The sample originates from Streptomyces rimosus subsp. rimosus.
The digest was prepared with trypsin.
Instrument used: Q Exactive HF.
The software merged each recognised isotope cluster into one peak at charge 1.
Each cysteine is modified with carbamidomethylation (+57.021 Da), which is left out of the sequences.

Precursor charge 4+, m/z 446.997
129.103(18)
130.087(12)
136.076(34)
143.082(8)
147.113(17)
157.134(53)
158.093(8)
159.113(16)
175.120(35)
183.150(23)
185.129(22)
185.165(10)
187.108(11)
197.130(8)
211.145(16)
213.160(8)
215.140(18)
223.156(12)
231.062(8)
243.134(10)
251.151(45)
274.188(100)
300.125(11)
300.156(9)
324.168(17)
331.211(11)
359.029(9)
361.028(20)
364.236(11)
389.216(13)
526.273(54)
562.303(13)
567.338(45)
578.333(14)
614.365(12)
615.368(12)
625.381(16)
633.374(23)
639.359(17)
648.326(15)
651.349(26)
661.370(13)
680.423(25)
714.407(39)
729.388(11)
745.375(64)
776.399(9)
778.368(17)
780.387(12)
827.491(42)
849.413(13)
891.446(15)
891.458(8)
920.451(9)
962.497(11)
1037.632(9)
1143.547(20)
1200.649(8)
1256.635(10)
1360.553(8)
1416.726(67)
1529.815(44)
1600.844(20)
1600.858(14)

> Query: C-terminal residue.
R, that is, arginine.

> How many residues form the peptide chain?
Residues: 15.

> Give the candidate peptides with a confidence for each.
LAALTDRYELLHDVR (confidence 99%)

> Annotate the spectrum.
274.188 (y2), 1416.726 (y11), 526.273 (y4), 157.134 (a2), 1529.815 (y12), 175.120 (y1), 136.076 (imm. Y), 185.129 (b2), 1600.844 (y13), 639.359 (y5), 389.216 (y3), 562.303 (RYEL internal), 364.236 (LLH internal), 158.093 (y1-NH3), 1200.649 (y9)

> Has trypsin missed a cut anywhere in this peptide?
The sequence shows 1: after R7.

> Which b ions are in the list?
b2.

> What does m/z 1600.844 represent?
Ion y13 is the peak at m/z 1600.844: the last 13 residues (ALTDRYELLHDVR), charge 1+.

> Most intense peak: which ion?
Identity of m/z 274.188: y2 - the last 2 residues (VR), charge 1+.